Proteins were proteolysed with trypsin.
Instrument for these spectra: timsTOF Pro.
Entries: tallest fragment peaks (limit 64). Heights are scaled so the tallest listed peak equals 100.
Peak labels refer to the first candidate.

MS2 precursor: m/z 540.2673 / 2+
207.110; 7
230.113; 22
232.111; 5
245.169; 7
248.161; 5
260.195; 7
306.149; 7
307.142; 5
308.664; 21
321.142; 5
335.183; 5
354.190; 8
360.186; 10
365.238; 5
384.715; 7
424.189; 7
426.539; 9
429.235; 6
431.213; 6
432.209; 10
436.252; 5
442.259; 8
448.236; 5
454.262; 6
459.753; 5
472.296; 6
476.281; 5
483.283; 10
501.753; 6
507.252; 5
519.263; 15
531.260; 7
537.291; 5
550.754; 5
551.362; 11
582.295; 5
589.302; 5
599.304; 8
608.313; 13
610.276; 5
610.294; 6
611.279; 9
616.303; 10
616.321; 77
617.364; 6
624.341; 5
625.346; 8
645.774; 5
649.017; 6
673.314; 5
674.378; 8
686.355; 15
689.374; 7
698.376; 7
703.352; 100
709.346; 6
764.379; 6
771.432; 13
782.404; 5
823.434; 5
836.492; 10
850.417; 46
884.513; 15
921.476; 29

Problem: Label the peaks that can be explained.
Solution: 230.113 b3; 308.664 y5++; 448.236 y3; 519.263 y4; 531.260 parent-H2O++; 599.304 y5-NH3; 616.321 y5; 703.352 y6; 850.417 y7; 921.476 y8

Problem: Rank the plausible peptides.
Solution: SAAFSPAWSR
Assignment confidence: 0.99